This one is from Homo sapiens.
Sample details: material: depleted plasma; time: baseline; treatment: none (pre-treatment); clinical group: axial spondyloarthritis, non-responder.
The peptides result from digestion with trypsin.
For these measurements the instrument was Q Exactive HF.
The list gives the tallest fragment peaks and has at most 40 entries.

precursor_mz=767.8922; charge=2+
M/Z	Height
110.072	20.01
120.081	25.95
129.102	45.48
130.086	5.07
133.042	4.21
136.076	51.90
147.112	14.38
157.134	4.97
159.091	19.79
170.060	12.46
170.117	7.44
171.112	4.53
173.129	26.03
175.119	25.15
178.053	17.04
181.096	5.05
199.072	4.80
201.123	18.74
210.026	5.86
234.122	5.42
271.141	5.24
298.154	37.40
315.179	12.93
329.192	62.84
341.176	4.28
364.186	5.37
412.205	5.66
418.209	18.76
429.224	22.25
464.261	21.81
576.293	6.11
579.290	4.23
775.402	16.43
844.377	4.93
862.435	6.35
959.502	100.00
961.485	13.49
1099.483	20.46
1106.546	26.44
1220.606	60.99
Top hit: WKNFPSPVDAAFR
Probability correct: 99%
Other possibilities: none close
Modified residues: none
Calculated mass: 1533.7728 Da
Precursor mass error: -2.0 ppm
Bonds covered: 8 of 12
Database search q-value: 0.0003
Species: Homo sapiens
Peak identities:
959.50	y9+
1220.61	y11+
298.15	b2-NH3+
1106.55	y10+
120.08	F immonium
175.12	y1+
429.22	b3+
464.26	y4+
159.09	W immonium
775.40	y7+
315.18	b2+
862.44	y8+
576.29	b4+
412.21	b3-NH3+
579.29	y5+